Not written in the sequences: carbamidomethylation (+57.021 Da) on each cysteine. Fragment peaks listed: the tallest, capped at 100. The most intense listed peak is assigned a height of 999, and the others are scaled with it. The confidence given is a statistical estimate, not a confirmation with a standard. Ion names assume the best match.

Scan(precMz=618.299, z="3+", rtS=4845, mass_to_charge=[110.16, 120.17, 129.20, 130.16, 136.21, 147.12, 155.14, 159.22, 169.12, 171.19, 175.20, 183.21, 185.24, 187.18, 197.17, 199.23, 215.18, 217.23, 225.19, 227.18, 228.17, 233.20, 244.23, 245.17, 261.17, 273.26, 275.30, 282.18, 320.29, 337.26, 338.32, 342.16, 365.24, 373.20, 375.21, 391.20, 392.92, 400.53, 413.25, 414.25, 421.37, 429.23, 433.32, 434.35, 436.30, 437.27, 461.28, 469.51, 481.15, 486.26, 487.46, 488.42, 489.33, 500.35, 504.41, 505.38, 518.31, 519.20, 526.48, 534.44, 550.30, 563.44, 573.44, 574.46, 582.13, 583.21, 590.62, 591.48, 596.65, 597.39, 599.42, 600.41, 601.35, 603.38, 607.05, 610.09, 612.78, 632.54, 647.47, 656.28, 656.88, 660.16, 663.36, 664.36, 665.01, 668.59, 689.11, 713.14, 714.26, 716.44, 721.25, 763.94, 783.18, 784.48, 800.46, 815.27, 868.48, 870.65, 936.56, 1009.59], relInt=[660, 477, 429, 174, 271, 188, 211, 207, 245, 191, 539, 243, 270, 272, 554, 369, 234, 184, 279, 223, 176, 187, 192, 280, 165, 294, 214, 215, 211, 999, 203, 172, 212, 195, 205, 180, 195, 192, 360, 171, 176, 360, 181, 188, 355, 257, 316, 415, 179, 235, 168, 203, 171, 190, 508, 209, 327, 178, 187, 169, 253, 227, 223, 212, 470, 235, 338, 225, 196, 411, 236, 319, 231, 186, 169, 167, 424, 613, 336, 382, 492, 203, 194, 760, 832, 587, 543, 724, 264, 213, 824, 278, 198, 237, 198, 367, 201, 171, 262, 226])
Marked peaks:
ion	m/z
y11++	721.25
y10++	664.36
imm. H	110.16
a2	197.17
y1	175.20
imm. F	120.17
y7++	469.51
y13++	815.27
b4	413.25
y9++	590.62
b2	225.19
y4	550.30
b3	282.18
y6	800.46
y5	663.36
Peptide: (-17.03)-QIGMIFQDHHLLM(+15.99)DR
Reliability: about even
Could also be: (-17.03)-QIGM(+15.99)IFQDHHLLMDR, about even
These differ only in where the modification sits.
Measured neutral mass: 1851.875 Da

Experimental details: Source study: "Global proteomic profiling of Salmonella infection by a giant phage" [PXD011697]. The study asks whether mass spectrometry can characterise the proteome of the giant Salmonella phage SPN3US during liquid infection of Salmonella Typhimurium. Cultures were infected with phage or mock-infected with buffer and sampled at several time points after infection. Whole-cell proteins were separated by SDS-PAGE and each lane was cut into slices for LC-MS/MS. Sample conditions: organism: Salmonella enterica serovar Typhimurium; material: cells; medium: M9CA medium with glucose. The enzyme used for digestion was trypsin. Data acquired on Orbitrap Fusion Lumos. MS2 resolution: low (0.5 m/z tolerance).